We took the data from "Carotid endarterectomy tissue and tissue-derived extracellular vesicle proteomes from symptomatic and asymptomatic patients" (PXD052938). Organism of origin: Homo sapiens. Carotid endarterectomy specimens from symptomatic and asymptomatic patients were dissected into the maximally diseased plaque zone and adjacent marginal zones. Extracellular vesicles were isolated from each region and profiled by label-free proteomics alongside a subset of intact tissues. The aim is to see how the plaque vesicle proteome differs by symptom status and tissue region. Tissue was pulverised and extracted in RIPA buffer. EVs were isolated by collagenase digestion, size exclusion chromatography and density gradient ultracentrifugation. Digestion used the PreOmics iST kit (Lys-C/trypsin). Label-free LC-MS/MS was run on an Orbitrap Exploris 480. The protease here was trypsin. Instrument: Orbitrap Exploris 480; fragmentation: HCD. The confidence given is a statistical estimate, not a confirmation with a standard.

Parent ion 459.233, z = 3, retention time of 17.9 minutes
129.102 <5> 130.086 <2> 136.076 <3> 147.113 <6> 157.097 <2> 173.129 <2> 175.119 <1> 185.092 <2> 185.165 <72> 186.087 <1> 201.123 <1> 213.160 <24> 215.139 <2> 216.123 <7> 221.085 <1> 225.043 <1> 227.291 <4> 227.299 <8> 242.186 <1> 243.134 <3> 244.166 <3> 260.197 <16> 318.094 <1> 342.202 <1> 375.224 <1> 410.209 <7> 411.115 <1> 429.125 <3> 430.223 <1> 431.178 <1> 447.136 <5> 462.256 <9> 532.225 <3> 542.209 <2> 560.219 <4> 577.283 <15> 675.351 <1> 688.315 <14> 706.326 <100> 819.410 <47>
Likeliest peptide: SPSLQSETVHYK
Probability: 0.45
Other contenders: TSSQLVTM(+15.99)HDLK [0.10]; something unlisted [0.45]
Precursor neutral mass: 1374.677 Da
Annotated peaks, taking the likeliest candidate: 129.102 is y(1)-H2O | 130.086 is y(1)-NH3 | 136.076 is Y immonium | 147.113 is y(1) | 157.097 is a(2) | 185.092 is b(2) | 430.223 is y(11)^3
Likely co-fragmented peptide: VLEDSDLK, charge 2, m/z 459.74; its peaks: 213.160 is b(2) | 260.197 is y(2) | 342.202 is b(3) | 375.224 is y(3) | 462.256 is y(4) | 577.283 is y(5) | 706.326 is y(6) | 819.410 is y(7)